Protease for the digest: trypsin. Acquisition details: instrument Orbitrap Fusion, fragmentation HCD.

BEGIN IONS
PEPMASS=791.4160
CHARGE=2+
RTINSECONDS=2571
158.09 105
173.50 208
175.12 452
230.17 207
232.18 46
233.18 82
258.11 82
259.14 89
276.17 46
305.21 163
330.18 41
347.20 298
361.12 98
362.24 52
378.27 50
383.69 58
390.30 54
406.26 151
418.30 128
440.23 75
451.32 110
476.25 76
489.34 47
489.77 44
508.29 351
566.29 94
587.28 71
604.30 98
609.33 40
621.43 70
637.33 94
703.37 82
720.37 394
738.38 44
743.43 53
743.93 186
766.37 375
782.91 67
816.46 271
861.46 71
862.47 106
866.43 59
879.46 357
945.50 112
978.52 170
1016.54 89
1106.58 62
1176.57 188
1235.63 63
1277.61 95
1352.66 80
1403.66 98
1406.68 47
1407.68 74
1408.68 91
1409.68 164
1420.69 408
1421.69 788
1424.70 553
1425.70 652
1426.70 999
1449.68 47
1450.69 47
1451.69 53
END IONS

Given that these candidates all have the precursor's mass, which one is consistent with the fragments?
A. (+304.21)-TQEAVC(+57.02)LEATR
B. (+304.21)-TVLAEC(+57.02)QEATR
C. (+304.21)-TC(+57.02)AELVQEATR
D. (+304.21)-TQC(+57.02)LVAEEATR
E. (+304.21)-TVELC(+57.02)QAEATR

Answer: C
Looking at matched b and y ions, we get 8 for A, 10 for B, 18 for C, 8 for D and 8 for E.

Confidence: 0.99
Fragment matches:
- y1, 175.12
- b4, 766.37
- b5, 879.46
- y3, 347.20
- y7, 816.46
- y10, 1176.57
- b6, 978.52
- whole tag, 305.21
- b1, 406.26
- y8, 945.50
- y1-NH3, 158.09
- y5, 604.30
- internal C(+57.02)AE, 361.12
- b3, 637.33
- b2, 566.29
- y2-NH3, 259.14
- y9, 1016.54
- y6, 703.37
- y4, 476.25
- y5-NH3, 587.28
- p-NH3++, 782.91
- b8, 1235.63
- b7, 1106.58
- a1, 378.27
- y2, 276.17
- a4, 738.38
- y3-NH3, 330.18
- a3, 609.33